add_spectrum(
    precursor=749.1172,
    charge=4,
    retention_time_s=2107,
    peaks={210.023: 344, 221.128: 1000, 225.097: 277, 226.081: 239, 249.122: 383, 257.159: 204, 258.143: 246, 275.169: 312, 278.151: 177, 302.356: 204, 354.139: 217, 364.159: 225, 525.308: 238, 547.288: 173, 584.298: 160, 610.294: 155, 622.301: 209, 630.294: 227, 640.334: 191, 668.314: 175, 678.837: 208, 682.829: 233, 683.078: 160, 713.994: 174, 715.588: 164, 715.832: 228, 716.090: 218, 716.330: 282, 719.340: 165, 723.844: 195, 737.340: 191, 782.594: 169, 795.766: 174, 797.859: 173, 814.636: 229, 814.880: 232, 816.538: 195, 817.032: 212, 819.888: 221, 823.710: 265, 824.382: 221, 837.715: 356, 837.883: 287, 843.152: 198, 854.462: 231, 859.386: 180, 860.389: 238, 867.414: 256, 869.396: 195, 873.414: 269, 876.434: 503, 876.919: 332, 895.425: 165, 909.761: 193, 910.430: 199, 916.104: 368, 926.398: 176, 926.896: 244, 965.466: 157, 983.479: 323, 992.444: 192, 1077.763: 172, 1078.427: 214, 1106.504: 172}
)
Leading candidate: TFEEKDIELHLESSSHQETLDHIQK (prob. 90%)
Formula: C129H201N35O47
Matched intensity: 35%
Bonds covered: 11 of 24
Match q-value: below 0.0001
From protein: DBIRD complex subunit ZNF326 (ZNF326, Q5BKZ1)
Location: 321-345
Organism: Homo sapiens
Order not shown by the fragments: T1-F2, E3-E8, E12-S15, H16-E18, T19-L20, Q24-K25
Ion assignments:
y2 275.169
y4 525.308
y5 640.334
y7 854.462
y14 2+ 819.888
y15 2+ 876.434
y16 3+ 630.294
b2 249.122
b8 992.444
b15 2+ 873.414
b18 3+ 713.994
b21 3+ 823.710
b22 3+ 869.396
y2-H2O 257.159
y2-NH3 258.143
y9-H2O 2+ 547.288
y15-H2O 2+ 867.414
a2 221.128

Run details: The sample was taken from Homo sapiens. Enzyme: trypsin.